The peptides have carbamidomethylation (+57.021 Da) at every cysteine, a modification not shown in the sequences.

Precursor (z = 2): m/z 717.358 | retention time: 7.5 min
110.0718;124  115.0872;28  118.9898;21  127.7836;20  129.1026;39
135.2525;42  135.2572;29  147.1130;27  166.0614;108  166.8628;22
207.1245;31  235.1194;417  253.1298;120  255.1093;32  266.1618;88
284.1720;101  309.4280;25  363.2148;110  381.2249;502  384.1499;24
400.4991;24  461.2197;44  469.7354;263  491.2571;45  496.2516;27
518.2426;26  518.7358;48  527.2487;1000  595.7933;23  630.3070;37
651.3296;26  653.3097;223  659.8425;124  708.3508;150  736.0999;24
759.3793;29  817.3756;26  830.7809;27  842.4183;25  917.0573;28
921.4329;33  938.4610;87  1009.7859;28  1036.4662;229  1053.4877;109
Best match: DREIMRHDPHK
Conf.: 0.98
Monoisotopic mass: 1432.6994 Da; Cleavages seen: 5 of 10; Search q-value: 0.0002; Protein: NADH dehydrogenase [ubiquinone] flavoprotein 1, mitochondrial (Ndufv1, Q91YT0); Location: 127-137; Precursor neutral mass: 1432.701 Da; Order taken from the database: R2-H7
Assigned peaks: 147.1130 [y1], 284.1720 [y2], 381.2249 [y3], 496.2516 [y4], 659.8425 [y10++], 938.4610 [b7], 469.7354 [b7++], 1053.4877 [b8], 527.2487 [b8++], 129.1026 [y1-H2O], 266.1618 [y2-H2O], 363.2148 [y3-H2O], 651.3296 [y10-NH3++], 255.1093 [b2-NH3], 384.1499 [b3-NH3], 921.4329 [b7-NH3], 461.2197 [b7-NH3++], 1036.4662 [b8-NH3], 518.2426 [b8-H2O++], 518.7358 [b8-NH3++], 708.3508 [precursor-H2O++], 207.1245 [internal PH-CO], 235.1194 [internal PH], 110.0718 [immonium H]

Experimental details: Organism(s): Mus musculus. Experimental condition: fraction: SAX fraction pH 11. Proteolysis was carried out with trypsin. Peptides were fragmented with HCD.